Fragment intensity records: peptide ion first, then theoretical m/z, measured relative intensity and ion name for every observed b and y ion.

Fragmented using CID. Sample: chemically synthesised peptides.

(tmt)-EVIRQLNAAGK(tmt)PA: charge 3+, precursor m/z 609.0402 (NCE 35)
187.108   91 <y(2)>, 301.197   23 <y(4)(2+)>, 359.213   227 <b(1)>, 364.237   409 <b(4)(2+)>, 428.266   136 <b(5)(2+)>,
429.256   68 <y(7)(2+)>, 458.281   318 <b(2)>, 484.808   182 <b(6)(2+)>, 541.830   545 <b(7)(2+)>, 544.366   114 <y(3)>,
549.827   68 <y(9)(2+)>, 571.365   590 <b(3)>, 577.348   454 <b(8)(2+)>, 601.387   477 <y(4)>, 612.867   68 <b(9)(2+)>,
627.878   91 <y(10)(2+)>, 641.377   136 <b(10)(2+)>, 672.424   568 <y(5)>, 684.420   204 <y(11)(2+)>, 727.466   204 <b(4)>,
733.954   908 <y(12)(2+)>, 743.461   999 <y(6)>, 820.006   318 <b(11)(2+)>, 855.525   23 <b(5)>, 857.504   250 <y(7)>,
968.609   45 <b(6)>, 970.588   91 <y(8)>, 1082.652   68 <b(7)>, 1098.647   91 <y(9)>, 1153.689   45 <b(8)>,
1224.726   68 <b(9)>, 1281.748   45 <b(10)>

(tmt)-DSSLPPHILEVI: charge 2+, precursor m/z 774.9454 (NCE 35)
345.197   40 <b(1)>, 473.297   20 <y(4)>, 482.258   240 <b(7)(2+)>, 515.818   10 <y(9)(2+)>, 519.261   20 <b(3)>,
538.801   290 <b(8)(2+)>, 586.381   20 <y(5)>, 595.343   190 <b(9)(2+)>, 602.850   20 <y(11)(2+)>, 632.345   230 <b(4)>,
659.864   999 <b(10)(2+)>, 709.398   989 <b(11)(2+)>, 723.440   20 <y(6)>, 729.398   30 <b(5)>, 820.493   20 <y(7)>,
826.451   10 <b(6)>, 917.545   160 <y(8)>, 963.510   50 <b(7)>, 1076.594   40 <b(8)>, 1204.694   20 <y(11)>

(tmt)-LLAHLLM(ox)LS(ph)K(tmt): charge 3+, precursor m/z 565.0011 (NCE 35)
332.721   789 <b(4)(2+)>, 343.254   20 <b(1)>, 376.276   200 <y(1)>, 389.263   919 <b(5)(2+)>, 402.200   60 <y(4)(2+)>,
445.805   759 <b(6)(2+)>, 456.338   50 <b(2)>, 458.742   90 <y(5)(2+)>, 515.284   230 <y(6)(2+)>, 519.323   769 <b(7)(2+)>,
527.375   300 <b(3)>, 543.274   999 <y(2)>, 575.865   100 <b(8)(2+)>, 583.814   20 <y(7)(2+)>, 619.333   10 <y(8)(2+)>,
656.358   130 <y(3)>, 659.364   10 <b(9)(2+)>, 664.434   430 <b(4)>, 777.518   160 <b(5)>, 803.394   140 <y(4)>,
890.602   60 <b(6)>, 916.478   50 <y(5)>

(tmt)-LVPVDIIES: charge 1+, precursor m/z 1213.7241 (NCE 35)
343.254   102 <b(1)>, 442.323   660 <b(2)>, 539.375   85 <b(3)>, 638.444   152 <b(4)>, 753.471   999 <b(5)>,
772.409   119 <y(7)>, 866.555   288 <b(6)>, 871.477   51 <y(8)>, 979.639   237 <b(7)>, 1108.682   119 <b(8)>

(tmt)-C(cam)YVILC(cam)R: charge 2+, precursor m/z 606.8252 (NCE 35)
175.119   50 <y(1)>, 335.150   60 <y(2)>, 390.201   280 <b(1)>, 448.234   110 <y(3)>, 553.264   350 <b(2)>,
561.318   689 <y(4)>, 652.333   709 <b(3)>, 660.386   220 <y(5)>, 765.417   999 <b(4)>, 823.449   480 <y(6)>,
878.501   669 <b(5)>, 1038.531   200 <b(6)>

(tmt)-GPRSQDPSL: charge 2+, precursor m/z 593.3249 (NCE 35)
316.187   20 <y(3)>, 435.735   999 <b(6)(2+)>, 527.778   20 <b(8)(2+)>, 870.463   40 <b(6)>

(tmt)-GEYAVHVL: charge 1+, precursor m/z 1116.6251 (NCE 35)
416.234   50 <b(2)>, 579.298   100 <b(3)>, 650.335   420 <b(4)>, 701.398   30 <y(6)>, 749.403   659 <b(5)>,
830.441   10 <y(7)>, 886.462   889 <b(6)>, 985.530   999 <b(7)>

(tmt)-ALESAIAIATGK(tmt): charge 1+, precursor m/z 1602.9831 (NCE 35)
534.345   100 <y(3)>, 543.334   130 <b(3)>, 605.382   200 <y(4)>, 630.366   210 <b(4)>, 701.403   450 <b(5)>,
718.466   140 <y(5)>, 789.503   240 <y(6)>, 814.487   619 <b(6)>, 885.524   999 <b(7)>, 902.587   100 <y(7)>,
973.624   70 <y(8)>, 998.608   719 <b(8)>, 1060.656   200 <y(9)>, 1069.646   450 <b(9)>, 1170.693   150 <b(10)>,
1189.699   80 <y(10)>, 1227.715   20 <b(11)>, 1302.783   130 <y(11)>

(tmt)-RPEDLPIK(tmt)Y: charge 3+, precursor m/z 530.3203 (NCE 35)
306.687   90 <b(3)(2+)>, 364.200   999 <b(4)(2+)>, 375.242   40 <y(4)(2+)>, 386.271   20 <b(1)>, 420.742   130 <b(5)(2+)>,
469.269   80 <b(6)(2+)>, 539.339   120 <y(2)>, 652.423   40 <y(3)>, 704.440   20 <b(8)(2+)>, 727.394   30 <b(4)>,
749.476   210 <y(4)>, 840.478   30 <b(5)>, 862.560   200 <y(5)>

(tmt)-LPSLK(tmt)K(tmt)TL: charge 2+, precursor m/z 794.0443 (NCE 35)
343.254   220 <b(1)>, 527.339   20 <b(3)>, 530.878   20 <y(5)(2+)>, 590.407   50 <y(3)>, 622.921   999 <y(7)(2+)>,
640.423   20 <b(4)>, 677.973   150 <b(6)(2+)>, 728.497   170 <b(7)(2+)>, 947.665   50 <y(4)>, 997.681   40 <b(5)>,
1060.749   30 <y(5)>, 1147.781   20 <y(6)>, 1244.834   829 <y(7)>